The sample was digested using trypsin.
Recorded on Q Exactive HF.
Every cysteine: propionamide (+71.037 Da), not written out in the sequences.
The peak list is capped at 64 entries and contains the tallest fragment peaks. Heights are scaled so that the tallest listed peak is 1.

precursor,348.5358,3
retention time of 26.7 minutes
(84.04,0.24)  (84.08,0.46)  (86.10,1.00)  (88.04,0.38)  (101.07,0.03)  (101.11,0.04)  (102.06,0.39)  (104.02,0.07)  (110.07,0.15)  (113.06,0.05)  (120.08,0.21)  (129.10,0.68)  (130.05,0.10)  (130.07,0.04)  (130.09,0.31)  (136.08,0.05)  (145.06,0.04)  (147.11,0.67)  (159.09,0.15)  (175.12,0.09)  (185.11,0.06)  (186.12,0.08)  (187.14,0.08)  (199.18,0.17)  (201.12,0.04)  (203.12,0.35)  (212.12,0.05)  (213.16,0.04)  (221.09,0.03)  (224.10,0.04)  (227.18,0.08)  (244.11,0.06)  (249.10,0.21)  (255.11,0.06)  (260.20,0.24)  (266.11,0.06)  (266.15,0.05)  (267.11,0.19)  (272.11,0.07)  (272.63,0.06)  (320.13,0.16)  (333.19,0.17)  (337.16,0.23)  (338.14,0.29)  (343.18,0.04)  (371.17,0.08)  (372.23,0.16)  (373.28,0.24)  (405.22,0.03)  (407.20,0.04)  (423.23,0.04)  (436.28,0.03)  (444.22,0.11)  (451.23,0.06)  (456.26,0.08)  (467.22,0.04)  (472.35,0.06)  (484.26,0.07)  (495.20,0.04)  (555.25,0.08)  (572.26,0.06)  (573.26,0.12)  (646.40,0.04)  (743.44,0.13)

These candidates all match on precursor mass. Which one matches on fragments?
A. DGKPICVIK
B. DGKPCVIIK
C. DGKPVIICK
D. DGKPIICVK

Option B: DGKPCVIIK. Matched b and y ions per candidate: 7 for A, 10 for B, 5 for C and 5 for D.

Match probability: 99%
Ion assignments: 147.11 is y1 | 260.20 is y2 | 373.28 is y3 | 187.14 is y3++ | 472.35 is y4 | 646.40 is y5 | 743.44 is y6 | 372.23 is y6++ | 436.28 is y7++ | 572.26 is b5 | 129.10 is y1-H2O | 130.09 is y1-NH3 | 88.04 is a1 | 145.06 is a2 | 371.17 is internal-PCV | 484.26 is internal-PCVI | 84.08 is immonium K-NH3 | 86.10 is immonium L/I | 101.11 is immonium K